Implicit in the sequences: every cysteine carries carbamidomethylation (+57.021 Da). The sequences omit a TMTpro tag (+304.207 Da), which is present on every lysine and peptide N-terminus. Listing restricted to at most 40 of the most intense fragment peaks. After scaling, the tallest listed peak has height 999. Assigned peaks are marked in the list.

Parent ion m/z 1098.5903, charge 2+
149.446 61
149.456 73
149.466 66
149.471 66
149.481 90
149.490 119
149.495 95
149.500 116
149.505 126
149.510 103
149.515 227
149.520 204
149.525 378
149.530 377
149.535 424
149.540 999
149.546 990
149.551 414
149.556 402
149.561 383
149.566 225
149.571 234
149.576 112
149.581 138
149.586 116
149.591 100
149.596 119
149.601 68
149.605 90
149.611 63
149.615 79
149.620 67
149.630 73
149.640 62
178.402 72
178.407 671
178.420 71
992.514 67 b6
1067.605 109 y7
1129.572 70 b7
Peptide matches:
#1 SQACLQHPDVAAYK (confidence 35%)
Measured neutral mass: 2195.166 Da

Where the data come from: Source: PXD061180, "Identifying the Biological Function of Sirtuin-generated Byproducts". Sample source (organism): Homo sapiens. Sample conditions: strain: HCT116; material: cell lysate; extract: soluble fraction after 48-58 °C heat gradient; multiplexed treatments: water control, O-acetyl-ADP-ribose, ADP-ribose, nicotinamide, NAD, AMP (1 mM each). enzyme=trypsin. Acquisition: HCD on Orbitrap Fusion Lumos.